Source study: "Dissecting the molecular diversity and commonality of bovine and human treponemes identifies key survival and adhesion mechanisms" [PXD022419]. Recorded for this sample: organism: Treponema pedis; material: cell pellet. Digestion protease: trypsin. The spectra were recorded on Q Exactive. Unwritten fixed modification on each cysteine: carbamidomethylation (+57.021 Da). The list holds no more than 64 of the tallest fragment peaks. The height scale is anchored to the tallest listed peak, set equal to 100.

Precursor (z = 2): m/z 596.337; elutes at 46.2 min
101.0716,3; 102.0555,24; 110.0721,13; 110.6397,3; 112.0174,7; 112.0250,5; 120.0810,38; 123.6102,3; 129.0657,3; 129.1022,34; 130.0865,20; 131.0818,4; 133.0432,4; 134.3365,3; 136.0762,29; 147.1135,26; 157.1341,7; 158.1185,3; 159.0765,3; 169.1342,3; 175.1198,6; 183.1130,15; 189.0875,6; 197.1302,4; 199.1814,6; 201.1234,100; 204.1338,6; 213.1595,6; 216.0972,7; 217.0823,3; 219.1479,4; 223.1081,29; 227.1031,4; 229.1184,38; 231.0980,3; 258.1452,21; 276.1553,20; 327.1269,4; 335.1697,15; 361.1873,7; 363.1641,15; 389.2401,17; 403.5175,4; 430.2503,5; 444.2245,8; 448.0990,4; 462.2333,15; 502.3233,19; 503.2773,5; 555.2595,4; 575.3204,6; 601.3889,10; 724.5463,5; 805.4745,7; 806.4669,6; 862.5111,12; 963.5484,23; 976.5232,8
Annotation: 147.1135 = y_1 +K | 276.1553 = y_2 +E | 389.2401 = y_3 +I | 502.3233 = y_4 +L | 601.3889 = y_5 +V | 805.4745 = y_7 +GF | 862.5111 = y_8 +G | 963.5484 = y_9 +T | 229.1184 = b_2 +VE | 129.1022 = y_1-18 | 130.0865 = y_1-17 | 258.1452 = y_2-18 | 201.1234 = a_2 | 131.0818 = int. TG-28 | 159.0765 = int. TG | 213.1595 = int. VL | 216.0972 = int. TGG | 231.0980 = int. ET | 361.1873 = int. GGFV | 363.1641 = int. TGGF | 102.0555 = E immonium | 120.0810 = F immonium
What it could be:
1. VETGGFVLIEK (prob. 99%)
Monoisotopic mass: 1190.6547 Da; Matched intensity: 64%; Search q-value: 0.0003; From protein: Putative RND superfamilyresistance-nodulation-cell division antibiotic:proton (H+) (TPE_2751, S6A2A8); Measured neutral mass: 1190.659 Da; Residues whose order the peaks leave open: V1-E2, G5-F6